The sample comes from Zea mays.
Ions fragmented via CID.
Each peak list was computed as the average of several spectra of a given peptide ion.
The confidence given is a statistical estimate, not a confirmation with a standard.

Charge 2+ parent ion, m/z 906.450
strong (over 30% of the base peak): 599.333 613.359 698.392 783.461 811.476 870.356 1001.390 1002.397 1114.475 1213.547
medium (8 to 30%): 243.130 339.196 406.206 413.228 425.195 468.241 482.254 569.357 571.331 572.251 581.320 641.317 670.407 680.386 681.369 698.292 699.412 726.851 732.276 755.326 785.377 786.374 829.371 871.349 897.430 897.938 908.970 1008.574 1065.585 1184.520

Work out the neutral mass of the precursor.
Multiplying (m/z − 1.00728) by 2 gives a neutral mass of 1810.885 Da.

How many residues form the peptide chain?
Residues: 16.

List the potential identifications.
IEIGSVVLMDDAYMQK (very strong, 99%)

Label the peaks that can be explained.
406.206 y3
755.326 y6
870.356 y7
1001.390 y8
1114.475 y9
1213.547 y10
785.377 y14^2
243.130 b2
413.228 b4
599.333 b6
698.392 b7
811.476 b8
482.254 b5-18
581.320 b6-18
680.386 b7-18
571.331 a6
670.407 a7
897.430 precursor-18^2
897.938 precursor-17^2
871.349 y7 iso1
1002.397 y8 iso1

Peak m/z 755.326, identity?
The peak at m/z 755.326 belongs to y6, i.e. the last 6 residues (DAYMQK), charge 1+.

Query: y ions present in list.
y3, y6, y7, y8, y9, y10 and y14.